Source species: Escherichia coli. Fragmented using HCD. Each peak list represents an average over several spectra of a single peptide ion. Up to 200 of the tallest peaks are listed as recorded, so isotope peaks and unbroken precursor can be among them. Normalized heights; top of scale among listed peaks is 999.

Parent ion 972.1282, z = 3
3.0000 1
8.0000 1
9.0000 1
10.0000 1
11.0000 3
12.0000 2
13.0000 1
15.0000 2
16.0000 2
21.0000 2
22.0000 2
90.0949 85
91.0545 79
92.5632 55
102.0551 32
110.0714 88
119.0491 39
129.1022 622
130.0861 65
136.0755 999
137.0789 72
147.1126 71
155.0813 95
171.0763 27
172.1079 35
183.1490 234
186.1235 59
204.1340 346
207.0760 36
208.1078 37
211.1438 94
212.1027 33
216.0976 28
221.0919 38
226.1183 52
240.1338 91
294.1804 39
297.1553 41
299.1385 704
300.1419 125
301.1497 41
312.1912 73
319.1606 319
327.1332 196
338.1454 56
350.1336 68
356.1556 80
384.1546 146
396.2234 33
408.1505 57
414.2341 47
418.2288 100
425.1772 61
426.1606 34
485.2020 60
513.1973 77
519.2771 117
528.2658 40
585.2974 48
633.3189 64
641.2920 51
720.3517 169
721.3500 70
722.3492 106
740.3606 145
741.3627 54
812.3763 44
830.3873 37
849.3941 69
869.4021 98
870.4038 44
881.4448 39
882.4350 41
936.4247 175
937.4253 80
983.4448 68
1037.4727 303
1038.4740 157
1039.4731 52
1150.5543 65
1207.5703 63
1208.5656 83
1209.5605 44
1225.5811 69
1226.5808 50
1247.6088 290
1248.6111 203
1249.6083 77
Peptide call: YYGEKVENKNPGNSSPITSESNTVDGK
Est. probability: 99%
Modified residues: none; Chemical formula: C123H192N34O48; Matched intensity: 87%; Protein's organism: Escherichia coli; Residues the ladder does not order: K9-N10, P11-S15
Fragment matches: immonium Y at 136.0755, a2 at 299.1385, y1-H2O at 129.1022, y2 at 204.1340, y3 at 319.1606, y10 at 1037.4727, y12 at 1247.6088, internal PI-CO at 183.1490, y12 M+1 at 1248.6111, b2 at 327.1332, y9 at 936.4247, y7 at 720.3517, y10 M+1 at 1038.4740, b3 at 384.1546, b6 at 740.3606, a2 M+1 at 300.1419, y5 at 519.2771, b6-H2O at 722.3492, y4 at 418.2288, b7 at 869.4021, internal PG at 155.0813, internal PI at 211.1438, b10-NH3 at 1208.5656, y9 M+1 at 937.4253, a3 at 356.1556, y12 M+2 at 1249.6083, b4 at 513.1973, internal PIT at 312.1912, immonium Y M+1 at 137.0789, y1 at 147.1126, y7 M+1 at 721.3500, b10 at 1225.5811, y8 at 849.3941, b8 at 983.4448, internal YGE at 350.1336, y1-NH3 at 130.0861, y11 at 1150.5543, y6 at 633.3189, b10-H2O at 1207.5703, a4 at 485.2020, y2-H2O at 186.1235, b6 M+1 at 741.3627, y10 M+2 at 1039.4731, b5 at 641.2920, b10 M+1 at 1226.5808, internal GEKV at 414.2341, b10-NH3 M+1 at 1209.5605, b7 M+1 at 870.4038, y3-H2O at 301.1497, internal PITSE at 528.2658, internal PIT-H2O at 294.1804, internal YG at 221.0919, internal NP at 212.1027, immonium E at 102.0551, internal NT at 216.0976